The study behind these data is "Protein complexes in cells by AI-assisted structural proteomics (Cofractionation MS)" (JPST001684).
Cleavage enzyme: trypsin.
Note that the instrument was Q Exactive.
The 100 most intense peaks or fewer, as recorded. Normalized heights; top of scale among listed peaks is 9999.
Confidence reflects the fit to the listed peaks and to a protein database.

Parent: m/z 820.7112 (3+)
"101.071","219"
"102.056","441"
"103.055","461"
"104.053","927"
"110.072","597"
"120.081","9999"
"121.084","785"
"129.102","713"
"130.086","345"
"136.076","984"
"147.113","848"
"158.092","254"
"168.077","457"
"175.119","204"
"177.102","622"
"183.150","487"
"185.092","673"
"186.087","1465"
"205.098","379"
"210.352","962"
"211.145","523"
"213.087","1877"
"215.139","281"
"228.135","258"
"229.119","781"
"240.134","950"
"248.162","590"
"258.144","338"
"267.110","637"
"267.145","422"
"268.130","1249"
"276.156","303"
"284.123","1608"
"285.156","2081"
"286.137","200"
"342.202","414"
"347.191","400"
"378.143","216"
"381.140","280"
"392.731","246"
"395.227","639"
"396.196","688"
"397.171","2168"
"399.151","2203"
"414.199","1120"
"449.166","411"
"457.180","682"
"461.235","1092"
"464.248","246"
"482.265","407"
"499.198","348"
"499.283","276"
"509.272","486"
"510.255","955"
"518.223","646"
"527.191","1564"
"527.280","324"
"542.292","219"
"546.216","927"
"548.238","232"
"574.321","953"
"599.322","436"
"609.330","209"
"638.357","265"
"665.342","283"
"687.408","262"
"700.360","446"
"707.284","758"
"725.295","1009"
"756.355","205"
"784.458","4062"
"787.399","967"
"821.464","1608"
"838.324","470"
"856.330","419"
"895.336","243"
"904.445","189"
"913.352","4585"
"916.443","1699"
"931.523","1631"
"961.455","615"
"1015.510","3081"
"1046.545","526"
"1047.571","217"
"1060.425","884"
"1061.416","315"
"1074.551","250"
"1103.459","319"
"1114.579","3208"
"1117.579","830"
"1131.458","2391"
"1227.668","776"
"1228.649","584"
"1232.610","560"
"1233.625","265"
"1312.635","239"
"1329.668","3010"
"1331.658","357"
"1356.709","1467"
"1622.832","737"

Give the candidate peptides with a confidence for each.
1. HEEMPTMGFAPDADFPIINAEK (firm, 99%)

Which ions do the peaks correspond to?
120.081	immonium F
913.352	b(8)+
784.458	y(7)+
1329.668	y(12)+
1131.458	b(10)+
399.151	internal PDAD
213.087	internal PD
931.523	y(8)+
284.123	internal APD
527.191	b(4)+
186.087	internal NA
461.235	y(4)+
725.295	b(6)+
574.321	y(5)+
104.053	immonium M
546.216	internal PDADF
1060.425	b(9)+
147.113	y(1)+
1117.579	y(10)+
121.084	immonium F 13C
707.284	b(6)-H2O+
129.102	y(1)-H2O+
457.180	b(8)++
185.092	internal PD-CO
267.110	b(2)+
177.102	internal GF-CO
110.072	immonium H
1232.610	y(11)+
1046.545	y(9)+
211.145	internal PI
183.150	internal PI-CO
838.324	b(7)-H2O+
102.056	immonium E
856.330	b(7)+
449.166	internal DADF
347.191	y(3)+
205.098	internal GF
499.198	a(4)+
130.086	y(1)-NH3+
258.144	y(2)-H2O+
1103.459	a(10)+
276.156	y(2)+
665.342	y(12)++
687.408	y(6)+
228.135	internal IN
158.092	internal NA-CO
392.731	y(7)++
895.336	b(8)-H2O+
1312.635	y(12)-NH3+
378.143	b(3)-H2O+

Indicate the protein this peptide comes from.
Putative dipeptidase YtjP (ytjP, O34944), residues 163 to 184.